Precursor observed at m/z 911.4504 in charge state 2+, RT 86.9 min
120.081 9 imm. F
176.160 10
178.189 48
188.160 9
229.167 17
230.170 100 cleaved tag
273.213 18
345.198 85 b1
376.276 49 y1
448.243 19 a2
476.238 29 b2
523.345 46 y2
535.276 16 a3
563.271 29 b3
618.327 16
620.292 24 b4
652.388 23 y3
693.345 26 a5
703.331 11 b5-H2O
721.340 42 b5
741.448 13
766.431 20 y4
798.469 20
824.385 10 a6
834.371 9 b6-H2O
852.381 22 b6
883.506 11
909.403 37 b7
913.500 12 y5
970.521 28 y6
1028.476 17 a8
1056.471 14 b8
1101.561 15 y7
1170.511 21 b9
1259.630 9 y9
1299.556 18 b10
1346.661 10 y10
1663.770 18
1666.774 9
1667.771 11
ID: [+229.1629]-DMSGTMGFNEFK[+229.1629] (0.99)
Mods: a TMT 6/10/11-plex tag on the N-terminus and a TMT 6/10/11-plex tag on K12
Matched intensity: 79%
Bonds covered: 11 of 11
Protein's organism: Homo sapiens
Precursor neutral mass: 1820.886 Da
Residues whose order the peaks leave open: none

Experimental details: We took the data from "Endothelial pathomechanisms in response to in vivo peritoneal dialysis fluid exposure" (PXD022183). Source species: Homo sapiens. Micro-dissected arteriolar rings lysed in urea/thiourea/CHAPS buffer, FASP tryptic digestion, TMT 10-plex labelling, pooled, high-pH reverse-phase offline fractionation, low-pH nano-LC-MS/MS with data-dependent top-15 HCD on Orbitrap. The protease here was trypsin. Precursors were fragmented using HCD; instrument: Q Exactive.